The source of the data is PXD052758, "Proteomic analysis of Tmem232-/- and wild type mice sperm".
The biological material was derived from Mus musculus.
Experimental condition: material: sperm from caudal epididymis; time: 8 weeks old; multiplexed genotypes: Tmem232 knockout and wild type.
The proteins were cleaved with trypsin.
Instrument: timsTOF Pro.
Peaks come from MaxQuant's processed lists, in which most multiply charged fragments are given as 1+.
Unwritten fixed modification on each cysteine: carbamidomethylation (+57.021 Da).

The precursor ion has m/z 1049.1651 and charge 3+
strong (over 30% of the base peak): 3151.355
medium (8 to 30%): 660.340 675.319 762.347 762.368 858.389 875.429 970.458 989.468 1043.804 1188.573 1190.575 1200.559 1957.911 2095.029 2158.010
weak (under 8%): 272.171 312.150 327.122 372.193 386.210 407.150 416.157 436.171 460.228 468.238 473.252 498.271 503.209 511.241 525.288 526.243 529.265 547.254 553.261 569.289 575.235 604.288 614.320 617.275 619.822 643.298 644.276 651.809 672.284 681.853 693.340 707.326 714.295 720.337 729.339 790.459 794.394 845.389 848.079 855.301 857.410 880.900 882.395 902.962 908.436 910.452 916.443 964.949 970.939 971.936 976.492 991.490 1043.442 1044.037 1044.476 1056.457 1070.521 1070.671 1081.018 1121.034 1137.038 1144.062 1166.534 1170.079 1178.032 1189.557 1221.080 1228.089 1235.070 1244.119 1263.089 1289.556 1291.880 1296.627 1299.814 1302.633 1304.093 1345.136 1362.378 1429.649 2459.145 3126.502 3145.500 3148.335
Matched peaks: 272.171 y2, 386.210 y3, 460.228 b4, 473.252 y4, 547.254 b5, 604.288 y5, 643.298 y12-NH3++, 651.809 y12++, 660.340 b6, 675.319 y6, 707.326 y13-NH3++, 762.347 y7, 845.389 y15++, 857.410 b8-H2O, 858.389 b8-NH3, 875.429 b8, 880.900 y16++, 916.443 y17++, 976.492 y9, 989.468 b9, 1188.573 y11, 1235.070 y23-NH3++, 1296.627 b12-H2O, 1302.633 y12, 1957.911 b18
Match: SMLQSLSQNPDLAAQMQNPDTLSAMSNPR [very high]
Molecular formula: C128H213N39O47S3
Theoretical neutral mass: 3144.4638 Da
Intensity explained: 31%
Backbone bonds with an ion: 17 of 28
Protein match: Isoform 2 of Ubiquilin-1 (Ubqln1, Q8R317-2)
Observed mass: 3144.473 Da